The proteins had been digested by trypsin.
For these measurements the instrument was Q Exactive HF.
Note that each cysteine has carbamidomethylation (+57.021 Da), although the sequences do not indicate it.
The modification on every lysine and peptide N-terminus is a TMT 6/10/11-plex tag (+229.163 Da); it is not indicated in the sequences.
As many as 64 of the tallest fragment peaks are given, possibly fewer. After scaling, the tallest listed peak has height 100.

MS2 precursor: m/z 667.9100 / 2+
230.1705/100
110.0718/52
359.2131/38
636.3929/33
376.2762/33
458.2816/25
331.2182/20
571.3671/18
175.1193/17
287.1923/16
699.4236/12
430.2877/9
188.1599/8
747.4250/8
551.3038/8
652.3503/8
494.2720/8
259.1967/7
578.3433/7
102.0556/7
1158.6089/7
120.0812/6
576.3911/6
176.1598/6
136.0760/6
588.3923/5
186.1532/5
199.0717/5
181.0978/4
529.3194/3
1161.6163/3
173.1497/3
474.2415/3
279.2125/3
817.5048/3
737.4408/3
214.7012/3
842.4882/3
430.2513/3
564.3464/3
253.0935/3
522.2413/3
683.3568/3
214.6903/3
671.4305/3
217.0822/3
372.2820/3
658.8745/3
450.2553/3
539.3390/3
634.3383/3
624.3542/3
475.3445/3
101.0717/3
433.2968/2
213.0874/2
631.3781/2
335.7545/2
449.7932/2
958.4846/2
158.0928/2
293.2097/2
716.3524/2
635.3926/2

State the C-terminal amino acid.
Lysine, K.

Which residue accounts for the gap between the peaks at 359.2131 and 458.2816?
With a residue mass of 99.0684, valine (V) matches the gap of 99.0685.

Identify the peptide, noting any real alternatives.
EVLQPYK
Reliability: 95%

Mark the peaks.
- 101.0717: imm Q
- 102.0556: imm E
- 136.0760: imm Y
- 230.1705: intact tag
- 331.2182: a1
- 359.2131: b1
- 376.2762: y1
- 430.2877: a2
- 458.2816: b2
- 539.3390: y2
- 571.3671: b3
- 636.3929: y3
- 671.4305: a4
- 699.4236: b4
- 747.4250: y4-NH3